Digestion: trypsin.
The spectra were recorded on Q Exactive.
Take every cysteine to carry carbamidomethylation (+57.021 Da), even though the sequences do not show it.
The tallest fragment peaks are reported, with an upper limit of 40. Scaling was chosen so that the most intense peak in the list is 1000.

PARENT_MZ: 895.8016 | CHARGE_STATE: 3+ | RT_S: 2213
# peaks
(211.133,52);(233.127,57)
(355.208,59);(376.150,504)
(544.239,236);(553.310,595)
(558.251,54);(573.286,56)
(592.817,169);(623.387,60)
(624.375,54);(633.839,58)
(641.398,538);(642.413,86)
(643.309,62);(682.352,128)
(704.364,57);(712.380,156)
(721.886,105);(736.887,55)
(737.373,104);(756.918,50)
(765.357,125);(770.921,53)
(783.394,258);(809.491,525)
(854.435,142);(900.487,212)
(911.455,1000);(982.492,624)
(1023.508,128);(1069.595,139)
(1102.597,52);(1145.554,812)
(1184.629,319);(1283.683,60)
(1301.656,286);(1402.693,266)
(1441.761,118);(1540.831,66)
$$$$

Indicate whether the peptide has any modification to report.
No modification to report.

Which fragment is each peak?
355.208 [y(3)] | 553.310 [y(5)] | 682.352 [y(6)] | 783.394 [y(7)] | 854.435 [y(8)] | 911.455 [y(9)] | 982.492 [y(10)] | 1145.554 [y(11)] | 573.286 [y(11)(2+)] | 1301.656 [y(13)] | 1402.693 [y(14)] | 641.398 [b(6)] | 809.491 [b(8)] | 1069.595 [b(10)] | 1184.629 [b(11)] | 592.817 [b(11)(2+)] | 1283.683 [b(12)] | 1441.761 [b(14)] | 1540.831 [b(15)] | 770.921 [b(15)(2+)] | 623.387 [b(6)-H2O] | 624.375 [b(6)-NH3] | 633.839 [b(12)-NH3(2+)] | 712.380 [b(14)-H2O(2+)] | 376.150 [int(PYD)] | 544.239 [int(PAPYD)] | 643.309 [int(PAPYDV)]

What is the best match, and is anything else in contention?
KVLNSVPAPYDVTGVYAGATEPTHAK - firm

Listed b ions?
b6, b8, b10, b11, b12, b14 and b15.